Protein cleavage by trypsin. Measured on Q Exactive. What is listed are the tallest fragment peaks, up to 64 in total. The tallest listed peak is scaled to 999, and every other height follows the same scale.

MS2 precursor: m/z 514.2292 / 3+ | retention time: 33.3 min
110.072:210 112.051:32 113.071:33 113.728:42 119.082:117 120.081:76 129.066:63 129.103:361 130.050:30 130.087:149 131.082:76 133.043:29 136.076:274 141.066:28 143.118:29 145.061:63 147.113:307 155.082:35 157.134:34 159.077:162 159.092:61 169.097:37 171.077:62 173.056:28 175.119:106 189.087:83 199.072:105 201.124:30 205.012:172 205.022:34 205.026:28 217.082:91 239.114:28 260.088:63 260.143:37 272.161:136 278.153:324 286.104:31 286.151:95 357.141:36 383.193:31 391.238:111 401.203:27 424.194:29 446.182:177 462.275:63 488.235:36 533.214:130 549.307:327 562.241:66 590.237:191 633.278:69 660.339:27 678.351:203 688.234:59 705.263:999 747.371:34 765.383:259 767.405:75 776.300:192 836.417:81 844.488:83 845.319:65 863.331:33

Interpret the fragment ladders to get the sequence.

The precursor ion at m/z 514.2292 carries charge 3+, so its neutral mass is 1539.666 Da.

Start at 19.018 (water plus a proton) and follow the y series from the C-terminus:
y1 147.113: +128.095 = K
y2 278.153: +131.040 = M
y3 391.238: +113.085 = L/I
y4 462.275: +71.037 = A
y5 549.307: +87.032 = S
y6 678.351: +129.044 = E
y7 765.383: +87.032 = S
y8 836.417: +71.034 = A
Step from the last y ion to MH+: 704.26 = a gap of unknown composition

The b series goes from the N-terminus, and its starting value is a proton (1.007):
b2 286.151: +285.144 = a gap, perhaps E + R, or V + W
b3 446.182: +160.031 = C(+57.02)
b4 533.214: +87.032 = S
b5 590.237: +57.023 = G
b6 705.263: +115.026 = D
b7 776.300: +71.037 = A
b8 863.331: +87.031 = S

These singly charged ions give only part of the sequence: <285.144>C[+57.0215]SGDASESALMK. Mass does not tell L from I, so L stands for either.

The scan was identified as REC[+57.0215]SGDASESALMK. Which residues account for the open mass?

- RE: calculated 285.144, observed 285.144
The peptide's calculated mass is 1539.666 Da.

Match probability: 0.99
Fragment matches: 705.263 [b6], 129.103 [y1-H2O], 549.307 [y5], 278.153 [y2], 147.113 [y1], 765.383 [y7], 678.351 [y6], 776.300 [b7], 590.237 [b5], 446.182 [b3], 159.077 [int(AS)], 130.087 [y1-NH3], 272.161 [int(SAL)], 533.214 [b4], 391.238 [y3], 199.072 [int(SE-H2O)], 286.151 [b2], 217.082 [int(SE)], 189.087 [int(SE-CO)], 836.417 [y8], 131.082 [int(AS-CO)], 562.241 [a5], 845.319 [b8-H2O], 145.061 [int(SG)], 260.088 [int(SGD)], 462.275 [y4], 688.234 [b6-NH3], 260.143 [y2-H2O], 747.371 [y7-H2O], 863.331 [b8], 383.193 [y7++], 133.043 [Imm-C(cam)], 141.066 [int(AS-H2O)], 173.056 [int(GD)], 660.339 [y6-H2O], 401.203 [int(ESAL)]